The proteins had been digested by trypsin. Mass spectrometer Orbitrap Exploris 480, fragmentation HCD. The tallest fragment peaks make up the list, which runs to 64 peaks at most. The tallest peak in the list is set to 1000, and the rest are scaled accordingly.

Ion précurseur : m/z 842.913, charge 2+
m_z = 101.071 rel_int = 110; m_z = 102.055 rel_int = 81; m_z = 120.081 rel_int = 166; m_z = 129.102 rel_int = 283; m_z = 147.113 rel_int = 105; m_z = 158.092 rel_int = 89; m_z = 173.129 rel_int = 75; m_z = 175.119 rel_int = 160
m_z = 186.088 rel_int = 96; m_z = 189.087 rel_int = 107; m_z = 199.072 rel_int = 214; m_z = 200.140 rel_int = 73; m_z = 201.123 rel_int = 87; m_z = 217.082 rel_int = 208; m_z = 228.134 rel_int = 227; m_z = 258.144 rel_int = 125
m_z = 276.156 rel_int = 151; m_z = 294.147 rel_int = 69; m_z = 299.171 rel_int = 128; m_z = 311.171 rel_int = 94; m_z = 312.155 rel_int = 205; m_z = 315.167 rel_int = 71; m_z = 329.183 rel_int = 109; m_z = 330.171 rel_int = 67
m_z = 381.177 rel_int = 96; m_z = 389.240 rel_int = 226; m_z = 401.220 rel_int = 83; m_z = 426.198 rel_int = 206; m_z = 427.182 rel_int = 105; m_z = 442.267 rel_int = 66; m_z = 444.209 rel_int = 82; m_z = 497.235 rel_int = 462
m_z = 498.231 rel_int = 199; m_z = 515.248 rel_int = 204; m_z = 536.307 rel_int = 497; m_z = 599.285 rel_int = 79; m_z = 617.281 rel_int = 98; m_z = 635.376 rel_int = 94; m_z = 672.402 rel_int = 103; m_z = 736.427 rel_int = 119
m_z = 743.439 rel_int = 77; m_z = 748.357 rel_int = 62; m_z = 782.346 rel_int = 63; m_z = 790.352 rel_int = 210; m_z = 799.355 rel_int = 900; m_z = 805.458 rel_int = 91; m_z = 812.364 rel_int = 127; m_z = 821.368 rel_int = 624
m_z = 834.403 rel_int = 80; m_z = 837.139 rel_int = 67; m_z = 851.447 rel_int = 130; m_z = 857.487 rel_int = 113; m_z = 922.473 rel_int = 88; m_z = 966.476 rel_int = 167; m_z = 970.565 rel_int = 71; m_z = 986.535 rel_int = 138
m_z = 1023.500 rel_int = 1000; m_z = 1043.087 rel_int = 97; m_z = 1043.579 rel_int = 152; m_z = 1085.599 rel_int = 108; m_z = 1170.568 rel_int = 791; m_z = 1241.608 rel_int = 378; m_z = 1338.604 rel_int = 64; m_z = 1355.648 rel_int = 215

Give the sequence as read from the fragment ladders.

For the precursor at m/z 842.913 in charge state 2+, the neutral mass is 1683.811 Da.

With water plus a proton (19.018) as the starting point, the y ladder from the C-terminus reads:
y1 147.113: +128.095 = K
y2 276.156: +129.043 = E
y3 389.240: +113.084 = L/I
y4 536.307: +147.067 = F
y5 635.376: +99.069 = V
y6 736.427: +101.051 = T
y7 851.447: +115.020 = D
y8 966.476: +115.029 = D
y9 1023.500: +57.024 = G
y10 1170.568: +147.068 = F
y11 1241.608: +71.040 = A
y12 1355.648: +114.040 = N
Mass difference, last y ion to MH+: 329.17 = an unresolved gap

Stepping through the b ions from the N-terminus, beginning from a proton (1.007):
b2 217.082: +216.075 = maybe C + L/I, or D + T, or E + S; order not shown
b4 444.209: +227.127 = maybe A + R, or L/I + N, or Q + V; order not shown
b5 515.248: +71.039 = A

Joining the ladders at b 217.082 and y 1355.648: 113.10 = L/I

That gives [216.075]LNAFGDDTVFLEK; these steps do not settle the rest. Each L may be isoleucine.

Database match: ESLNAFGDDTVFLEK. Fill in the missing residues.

216.075 = ES (calculated 216.075)
Whole peptide: calculated 1683.799 Da, measured 1683.811.

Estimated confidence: 99%
Peak labels: 1023.500 y9; 1170.568 y10; 536.307 y4; 497.235 b5-H2O; 1241.608 y11; 129.102 y1-H2O; 228.134 internal LN; 389.240 y3; 1355.648 y12; 199.072 b2-H2O; 217.082 b2; 426.198 b4-H2O; 312.155 b3-H2O; 515.248 b5; 966.476 y8; 120.081 Imm-F; 276.156 y2; 851.447 y7; 299.171 internal LNA; 258.144 y2-H2O; 736.427 y6; 189.087 a2; 147.113 y1; 427.182 b4-NH3; 186.088 internal NA; 635.376 y5; 158.092 internal NA-CO; 444.209 b4; 102.055 a1; 200.140 internal LN-CO; 315.167 internal SLN
Probably co-isolated: ISQILKDQGVTEKDLNAAIAELR [z=3] - 175.119 y1; 201.123 b2; 329.183 b3; 442.267 b4; 672.402 y6; 743.439 y7; 857.487 y8; 970.565 y9; 1085.599 y10